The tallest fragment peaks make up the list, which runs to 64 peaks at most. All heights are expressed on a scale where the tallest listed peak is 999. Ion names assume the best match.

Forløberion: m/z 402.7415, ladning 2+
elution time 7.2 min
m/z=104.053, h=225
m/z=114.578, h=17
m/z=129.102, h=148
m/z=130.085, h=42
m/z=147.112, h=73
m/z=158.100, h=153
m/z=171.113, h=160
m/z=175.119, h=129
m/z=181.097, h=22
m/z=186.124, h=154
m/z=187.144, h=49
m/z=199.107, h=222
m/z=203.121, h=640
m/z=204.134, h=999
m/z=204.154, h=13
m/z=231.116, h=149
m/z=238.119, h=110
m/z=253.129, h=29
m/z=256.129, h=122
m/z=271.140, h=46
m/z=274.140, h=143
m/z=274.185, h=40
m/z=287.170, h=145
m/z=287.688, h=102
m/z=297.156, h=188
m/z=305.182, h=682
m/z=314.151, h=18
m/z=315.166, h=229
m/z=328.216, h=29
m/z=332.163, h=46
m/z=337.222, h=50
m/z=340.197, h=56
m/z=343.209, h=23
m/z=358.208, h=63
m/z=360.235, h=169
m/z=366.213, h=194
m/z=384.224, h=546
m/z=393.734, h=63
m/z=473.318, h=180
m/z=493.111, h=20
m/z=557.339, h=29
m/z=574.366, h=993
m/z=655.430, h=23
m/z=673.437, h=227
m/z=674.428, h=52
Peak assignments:
- 175.119: y1 +R
- 360.235: y3 +GK
- 473.318: y4 +L
- 574.366: y5 +T
- 287.688: y5++
- 673.437: y6 +V
- 337.222: y6++
- 231.116: b2 +MV
- 332.163: b3 +T
- 343.209: y3-NH3
- 557.339: y5-NH3
- 655.430: y6-H2O
- 328.216: y6-H2O++
- 314.151: b3-H2O
- 203.121: a2
- 393.734: p-H2O++
- 104.053: imm. M
Candidate: MVTLGKR [fairly high]
Intensity explained: 40%
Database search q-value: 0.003
Taxon: Eubacterium maltosivorans
Residues the ladder does not order: G5-K6

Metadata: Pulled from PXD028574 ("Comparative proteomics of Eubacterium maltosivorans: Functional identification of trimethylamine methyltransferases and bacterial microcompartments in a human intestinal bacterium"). Biological source: Eubacterium maltosivorans. Enzymatic digestion was performed using trypsin. For these measurements the instrument was Orbitrap Exploris 480 and fragmentation was done by HCD.